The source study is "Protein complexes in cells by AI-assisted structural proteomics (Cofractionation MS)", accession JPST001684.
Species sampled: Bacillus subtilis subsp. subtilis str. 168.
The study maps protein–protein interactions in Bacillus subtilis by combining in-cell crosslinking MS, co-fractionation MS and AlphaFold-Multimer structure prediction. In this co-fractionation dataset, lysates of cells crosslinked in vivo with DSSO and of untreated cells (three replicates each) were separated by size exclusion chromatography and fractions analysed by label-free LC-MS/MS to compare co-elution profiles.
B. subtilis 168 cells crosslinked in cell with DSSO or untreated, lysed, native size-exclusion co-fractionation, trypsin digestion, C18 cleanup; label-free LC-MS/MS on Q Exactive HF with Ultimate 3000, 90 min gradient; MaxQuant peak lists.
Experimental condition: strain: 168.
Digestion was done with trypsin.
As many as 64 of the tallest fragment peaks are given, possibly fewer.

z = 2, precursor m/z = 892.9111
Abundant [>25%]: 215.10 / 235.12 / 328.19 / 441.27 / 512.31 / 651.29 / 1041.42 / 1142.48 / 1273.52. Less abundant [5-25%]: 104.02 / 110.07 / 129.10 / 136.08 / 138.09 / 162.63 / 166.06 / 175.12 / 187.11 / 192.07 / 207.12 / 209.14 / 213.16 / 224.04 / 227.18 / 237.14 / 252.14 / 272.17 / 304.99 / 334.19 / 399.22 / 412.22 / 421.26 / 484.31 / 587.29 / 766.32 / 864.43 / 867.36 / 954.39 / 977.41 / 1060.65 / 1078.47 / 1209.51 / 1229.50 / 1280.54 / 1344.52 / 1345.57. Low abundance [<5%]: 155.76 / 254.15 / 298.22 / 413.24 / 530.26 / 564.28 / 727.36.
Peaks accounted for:
175.12: y1+
651.29: y5+
766.32: y6+
867.36: y7+
954.39: y8+
1041.42: y9+
1142.48: y10+
1273.52: y11+
215.10: b2+
328.19: b3+
441.27: b4+
512.31: b5+
587.29: y5-CH4SO+
187.11: a2+
484.31: a5+
213.16: int VI
227.18: int IL
298.22: int ILA
Putative peptide: DVILAMTSSTDSQM[+15.9949]NR
Conf.: 99%
Modifications: oxidation on M14
Elemental formula: C70H121N21O29S2
Matched intensity: 59%
Bonds covered: 11 of 15
Organism: Bacillus subtilis
Measured neutral mass: 1783.808 Da